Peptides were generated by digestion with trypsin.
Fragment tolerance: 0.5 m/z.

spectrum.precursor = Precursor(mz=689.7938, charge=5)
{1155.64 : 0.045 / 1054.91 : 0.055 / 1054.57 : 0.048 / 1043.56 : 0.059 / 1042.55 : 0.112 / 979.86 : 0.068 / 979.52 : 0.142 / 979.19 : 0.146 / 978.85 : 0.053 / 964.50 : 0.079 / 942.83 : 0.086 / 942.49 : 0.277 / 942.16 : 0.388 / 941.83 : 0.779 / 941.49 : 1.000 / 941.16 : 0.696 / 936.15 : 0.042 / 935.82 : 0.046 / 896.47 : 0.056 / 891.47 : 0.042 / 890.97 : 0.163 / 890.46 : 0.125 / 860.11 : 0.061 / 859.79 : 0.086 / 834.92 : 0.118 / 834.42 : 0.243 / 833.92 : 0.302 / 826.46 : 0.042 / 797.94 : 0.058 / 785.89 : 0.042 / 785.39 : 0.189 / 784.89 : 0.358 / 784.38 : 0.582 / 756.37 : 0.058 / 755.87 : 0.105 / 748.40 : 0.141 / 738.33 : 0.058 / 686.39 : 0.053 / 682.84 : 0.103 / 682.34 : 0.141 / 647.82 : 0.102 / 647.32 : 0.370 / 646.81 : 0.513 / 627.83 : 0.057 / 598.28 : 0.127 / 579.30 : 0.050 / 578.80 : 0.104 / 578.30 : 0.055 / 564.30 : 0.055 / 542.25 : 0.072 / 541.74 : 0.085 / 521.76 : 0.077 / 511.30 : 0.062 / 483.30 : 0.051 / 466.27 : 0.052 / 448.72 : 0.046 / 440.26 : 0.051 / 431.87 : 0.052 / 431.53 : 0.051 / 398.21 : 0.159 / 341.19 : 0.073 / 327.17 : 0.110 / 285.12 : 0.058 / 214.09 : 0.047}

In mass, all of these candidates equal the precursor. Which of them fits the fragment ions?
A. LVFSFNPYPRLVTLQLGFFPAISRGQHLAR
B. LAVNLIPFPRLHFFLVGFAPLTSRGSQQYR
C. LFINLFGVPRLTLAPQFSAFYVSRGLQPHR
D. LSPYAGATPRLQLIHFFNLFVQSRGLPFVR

(B)

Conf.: 90%
Peak identities:
  941.49 y24+++
  784.38 y14++
  646.81 y11++
  833.92 y15++
  890.97 y16++
  398.21 b4
  979.19 y25+++
  682.34 y12++
  598.28 y10++
  755.87 y13++
  859.79 y22+++
  541.74 y9++
  341.19 y5++
  511.30 b5
  738.33 y6
  466.27 y3